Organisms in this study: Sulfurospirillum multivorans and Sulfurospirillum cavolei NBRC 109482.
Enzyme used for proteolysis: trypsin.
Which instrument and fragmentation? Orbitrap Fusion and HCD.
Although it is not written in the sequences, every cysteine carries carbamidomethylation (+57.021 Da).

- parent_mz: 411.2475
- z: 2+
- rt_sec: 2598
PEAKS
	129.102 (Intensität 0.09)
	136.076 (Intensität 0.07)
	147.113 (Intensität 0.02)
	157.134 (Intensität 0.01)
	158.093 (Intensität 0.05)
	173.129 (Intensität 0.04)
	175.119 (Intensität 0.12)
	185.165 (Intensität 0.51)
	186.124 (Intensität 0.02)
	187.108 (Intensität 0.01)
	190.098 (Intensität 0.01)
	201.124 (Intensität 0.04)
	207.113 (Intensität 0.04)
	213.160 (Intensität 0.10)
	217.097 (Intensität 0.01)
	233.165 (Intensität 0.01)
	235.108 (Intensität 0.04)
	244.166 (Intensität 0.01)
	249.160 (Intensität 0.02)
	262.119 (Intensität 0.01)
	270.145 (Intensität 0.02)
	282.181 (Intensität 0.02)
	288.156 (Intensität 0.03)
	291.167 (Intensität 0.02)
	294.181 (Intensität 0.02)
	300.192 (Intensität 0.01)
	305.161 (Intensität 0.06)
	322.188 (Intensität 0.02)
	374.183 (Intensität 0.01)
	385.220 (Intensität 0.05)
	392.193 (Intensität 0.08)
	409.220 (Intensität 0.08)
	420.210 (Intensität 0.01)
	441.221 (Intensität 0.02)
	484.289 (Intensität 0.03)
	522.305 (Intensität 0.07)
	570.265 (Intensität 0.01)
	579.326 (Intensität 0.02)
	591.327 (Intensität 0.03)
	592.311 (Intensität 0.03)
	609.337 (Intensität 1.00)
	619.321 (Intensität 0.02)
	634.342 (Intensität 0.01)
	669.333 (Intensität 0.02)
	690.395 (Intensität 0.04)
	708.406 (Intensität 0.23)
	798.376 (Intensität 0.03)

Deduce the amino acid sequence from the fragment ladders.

Taking the precursor at m/z 411.2475 with its charge of 2+, we get a neutral mass of 820.480 Da.

y ions in order from the C-terminus, measured from water plus a proton (19.018):
y1 175.119: +156.101 = R
y2 322.188: +147.069 = F
y3 409.220: +87.032 = S
y4 522.305: +113.085 = L/I
y5 609.337: +87.032 = S
y6 708.406: +99.069 = V
How far from the last y ion to MH+? 113.08 = L/I

b series, read from the N-terminus, starting from a proton (1.007):
b2 213.160: +212.153 = a gap, perhaps L/I + V
b3 300.192: +87.032 = S

Matched to IVSLSFR, 820.481 Da calc. The steps do not tell L from I, so the letters chosen there are not shown by the ladders.

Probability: 99%
Peak annotations: 609.337 -> y5; 185.165 -> a2; 708.406 -> y6; 175.119 -> y1; 213.160 -> b2; 409.220 -> y3; 392.193 -> y3-NH3; 522.305 -> y4; 305.161 -> y2-NH3; 158.093 -> y1-NH3; 173.129 -> int SL-CO; 207.113 -> int SF-CO; 235.108 -> int SF; 201.124 -> int SL; 690.395 -> y6-H2O; 591.327 -> y5-H2O; 592.311 -> y5-NH3; 288.156 -> int SLS; 322.188 -> y2; 270.145 -> int SLS-H2O; 282.181 -> b3-H2O; 187.108 -> int VS; 300.192 -> b3; 217.097 -> int SF-H2O
Looks chimeric with: RLDVLTLESGK/3 at m/z 410.91, with 147.113 -> y1; 291.167 -> y3; 385.220 -> b3; 420.210 -> y4; 484.289 -> b4; 634.342 -> y6